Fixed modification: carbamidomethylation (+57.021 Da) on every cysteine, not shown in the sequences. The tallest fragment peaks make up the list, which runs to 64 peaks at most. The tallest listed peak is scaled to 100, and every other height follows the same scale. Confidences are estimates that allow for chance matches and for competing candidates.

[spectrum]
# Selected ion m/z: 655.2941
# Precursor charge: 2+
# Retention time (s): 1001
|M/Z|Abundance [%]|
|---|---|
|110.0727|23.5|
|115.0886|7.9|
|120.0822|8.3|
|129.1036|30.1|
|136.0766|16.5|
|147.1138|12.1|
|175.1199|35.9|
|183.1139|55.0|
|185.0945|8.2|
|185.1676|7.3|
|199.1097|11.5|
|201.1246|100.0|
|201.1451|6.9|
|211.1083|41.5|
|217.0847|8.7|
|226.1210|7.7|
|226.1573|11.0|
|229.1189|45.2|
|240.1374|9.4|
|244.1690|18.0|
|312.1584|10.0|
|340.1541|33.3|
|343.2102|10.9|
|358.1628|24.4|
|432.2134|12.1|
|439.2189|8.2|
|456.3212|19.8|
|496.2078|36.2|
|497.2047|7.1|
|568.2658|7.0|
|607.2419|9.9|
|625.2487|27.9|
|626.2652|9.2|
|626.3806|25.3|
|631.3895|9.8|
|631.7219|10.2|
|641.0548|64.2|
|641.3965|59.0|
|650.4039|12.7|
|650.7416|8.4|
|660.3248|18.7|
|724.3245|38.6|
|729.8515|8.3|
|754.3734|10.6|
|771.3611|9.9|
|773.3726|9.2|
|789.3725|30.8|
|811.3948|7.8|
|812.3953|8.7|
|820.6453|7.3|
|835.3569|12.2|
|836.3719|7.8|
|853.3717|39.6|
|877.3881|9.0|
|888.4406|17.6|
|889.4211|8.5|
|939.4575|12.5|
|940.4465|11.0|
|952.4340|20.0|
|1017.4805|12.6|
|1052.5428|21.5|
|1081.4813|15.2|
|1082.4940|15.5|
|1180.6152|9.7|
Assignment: EVEVEVESM[Oxidation]DK
Estimated confidence: 0.99
Modifications: oxidation on M9 | Calculated monoisotopic mass: 1308.5755 Da | Protein's organism: Homo sapiens | Measured neutral mass: 1308.574 Da | Residues the ladder does not order: E1-V2, S8-D10
Fragment annotation:
ion	m/z
y(1)-18	129.1036
y(1)	147.1138
a(2)	201.1246
b(2)-18	211.1083
b(2)	229.1189
b(3)-18	340.1541
b(3)	358.1628
y(4)-64	432.2134
b(4)-18	439.2189
y(4)	496.2078
b(5)-18	568.2658
y(5)-18	607.2419
y(5)	625.2487
y(6)-64	660.3248
y(6)	724.3245
y(7)-18	835.3569
y(7)	853.3717
y(8)-64	888.4406
y(8)	952.4340
y(9)-64	1017.4805
y(9)	1081.4813
y(9) 13C	1082.4940

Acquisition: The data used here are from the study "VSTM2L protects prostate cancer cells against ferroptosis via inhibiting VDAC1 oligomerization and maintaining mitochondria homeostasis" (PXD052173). The origin of the sample is Homo sapiens. Sample conditions: strain: LNCaP; material: cells; health: prostate cancer; genotype: overexpression of Flag-VDAC1; treatment: anti-Flag pull-down of VDAC1; extract: anti-Flag immunoprecipitate, gel bands. Digestion was done with trypsin. Fragmentation: HCD; instrument: Q Exactive HF.